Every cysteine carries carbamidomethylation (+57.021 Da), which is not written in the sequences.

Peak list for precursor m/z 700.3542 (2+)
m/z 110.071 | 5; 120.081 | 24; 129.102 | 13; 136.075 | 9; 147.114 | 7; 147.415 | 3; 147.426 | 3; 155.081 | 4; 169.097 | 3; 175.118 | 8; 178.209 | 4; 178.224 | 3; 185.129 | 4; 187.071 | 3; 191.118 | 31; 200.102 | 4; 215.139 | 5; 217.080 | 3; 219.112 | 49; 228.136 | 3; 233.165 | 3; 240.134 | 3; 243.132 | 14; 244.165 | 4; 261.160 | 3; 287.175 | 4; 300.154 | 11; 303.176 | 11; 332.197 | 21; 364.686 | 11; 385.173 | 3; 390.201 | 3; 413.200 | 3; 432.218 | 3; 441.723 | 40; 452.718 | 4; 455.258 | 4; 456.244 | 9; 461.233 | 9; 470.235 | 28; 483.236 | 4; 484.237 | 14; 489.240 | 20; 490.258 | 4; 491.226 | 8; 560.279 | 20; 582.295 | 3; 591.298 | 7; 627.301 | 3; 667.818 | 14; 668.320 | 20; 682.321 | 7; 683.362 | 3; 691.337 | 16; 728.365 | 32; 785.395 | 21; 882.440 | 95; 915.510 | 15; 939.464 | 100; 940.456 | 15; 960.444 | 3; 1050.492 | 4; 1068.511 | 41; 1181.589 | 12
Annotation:
939.464 y10
882.440 y9
219.112 b2
1068.511 y11
441.723 y9^2
728.365 y7
191.118 a2
470.235 y10^2
120.081 Imm-F
332.197 b3
785.395 y8
560.279 y5
489.240 y4
691.337 precursor-18^2
940.456 y10 iso1
243.132 internal LE
1181.589 y12
364.686 y7^2
300.154 internal LEG
303.176 y2
461.233 b4
175.118 y1
591.298 y12^2
215.139 internal LE-28
200.102 internal AAG
1050.492 y11-18
155.081 internal GP
240.134 internal PAA
169.097 internal PA
261.160 internal FL
390.201 internal FLE
187.071 internal EG
233.165 internal FL-28
582.295 y12-18^2
432.218 y3
Assignment: AFLEGPGPAAGEQR
Confidence in the match: 99%
Close rivals: nothing close
Molecular formula: C61H94N18O20
Calculated mass: 1398.6892 Da
Share of listed intensity explained: 79%
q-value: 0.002
Measured neutral mass: 1398.694 Da
Stretches of unproven order: A1-F2, P8-A9

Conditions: Experimental condition: run type: standard; material: synthetic tryptic peptide pool. These are HCD spectra acquired on Orbitrap Fusion ETD. Sample: chemically synthesised peptides.